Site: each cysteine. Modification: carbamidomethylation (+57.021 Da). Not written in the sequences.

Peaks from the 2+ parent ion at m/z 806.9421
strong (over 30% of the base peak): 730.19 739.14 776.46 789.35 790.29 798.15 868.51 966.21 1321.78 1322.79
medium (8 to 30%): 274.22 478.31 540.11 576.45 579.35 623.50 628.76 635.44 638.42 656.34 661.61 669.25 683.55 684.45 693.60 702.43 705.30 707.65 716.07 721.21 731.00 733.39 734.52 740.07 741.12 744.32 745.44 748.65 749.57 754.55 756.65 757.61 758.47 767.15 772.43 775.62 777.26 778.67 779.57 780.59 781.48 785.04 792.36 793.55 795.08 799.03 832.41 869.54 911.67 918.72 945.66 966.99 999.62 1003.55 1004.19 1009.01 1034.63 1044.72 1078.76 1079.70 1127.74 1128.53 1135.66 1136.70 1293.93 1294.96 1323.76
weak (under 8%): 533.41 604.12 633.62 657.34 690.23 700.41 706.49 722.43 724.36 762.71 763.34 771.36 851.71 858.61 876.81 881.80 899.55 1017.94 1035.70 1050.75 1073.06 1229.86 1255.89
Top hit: R(+10)VAIEMASPLGWHK(+8) - almost certain
PTMs: a heavy SILAC label on R1 and a heavy SILAC label on K14; Error: +1.4 ppm; Explained intensity: 30%; Cleavages seen: 7 of 13; Source protein: Transketolase (tkt, P66962); Organism: Staphylococcus aureus; Precursor neutral mass: 1611.870 Da; Order taken from the database: R1-E5, M6-A7, P9-L10
Peak identities: {"y2-H2O": 274.22, "y3": 478.31, "b5": 579.35, "b13^2": 730.19, "y6": 745.44, "b7-H2O": 763.34, "b7": 781.48, "precursor-H2O^2": 798.15, "y7": 832.41, "b8": 868.51, "b8 13C": 869.54, "y9": 1034.63, "y9 13C": 1035.70, "b10": 1078.76, "b10 13C": 1079.70, "b11": 1135.66, "b11 13C": 1136.70, "b12": 1321.78, "b12 13C": 1322.79}

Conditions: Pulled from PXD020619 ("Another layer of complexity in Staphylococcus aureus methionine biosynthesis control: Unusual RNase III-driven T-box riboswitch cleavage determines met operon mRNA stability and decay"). Sample organism: Staphylococcus aureus subsp. aureus str. Newman. enzyme=trypsin. The data were collected using CID fragmentation. Fragment tolerance: 0.5 m/z.